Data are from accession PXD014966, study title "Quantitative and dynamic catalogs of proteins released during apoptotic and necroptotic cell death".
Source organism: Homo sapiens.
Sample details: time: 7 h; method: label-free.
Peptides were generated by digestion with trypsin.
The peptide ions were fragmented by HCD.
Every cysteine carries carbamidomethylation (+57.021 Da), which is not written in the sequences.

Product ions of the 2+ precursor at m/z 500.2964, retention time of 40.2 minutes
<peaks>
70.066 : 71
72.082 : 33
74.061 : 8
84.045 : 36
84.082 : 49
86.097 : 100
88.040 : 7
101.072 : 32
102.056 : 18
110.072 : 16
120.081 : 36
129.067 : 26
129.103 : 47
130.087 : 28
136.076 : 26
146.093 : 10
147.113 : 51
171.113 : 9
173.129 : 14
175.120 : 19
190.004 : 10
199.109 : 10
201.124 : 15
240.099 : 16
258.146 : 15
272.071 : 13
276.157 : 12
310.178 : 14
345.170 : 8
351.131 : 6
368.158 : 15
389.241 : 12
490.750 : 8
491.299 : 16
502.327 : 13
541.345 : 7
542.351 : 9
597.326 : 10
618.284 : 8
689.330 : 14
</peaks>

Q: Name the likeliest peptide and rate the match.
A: QQQILLEK [0.99]

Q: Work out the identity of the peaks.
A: 86.10 (immonium L/I), 147.11 (y1), 84.08 (immonium K-NH3), 129.10 (y1-H2O), 84.05 (immonium E-H2O), 101.07 (a1), 130.09 (y1-NH3), 102.06 (immonium E), 240.10 (b2-NH3), 491.30 (parent-H2O 2+), 258.15 (y2-H2O), 368.16 (b3-NH3), 502.33 (y4), 276.16 (y2), 389.24 (y3)

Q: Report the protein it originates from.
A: Kanadaptin (SLC4A1AP, Q9BWU0), residues 244 to 251.

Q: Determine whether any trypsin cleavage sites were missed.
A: It has none.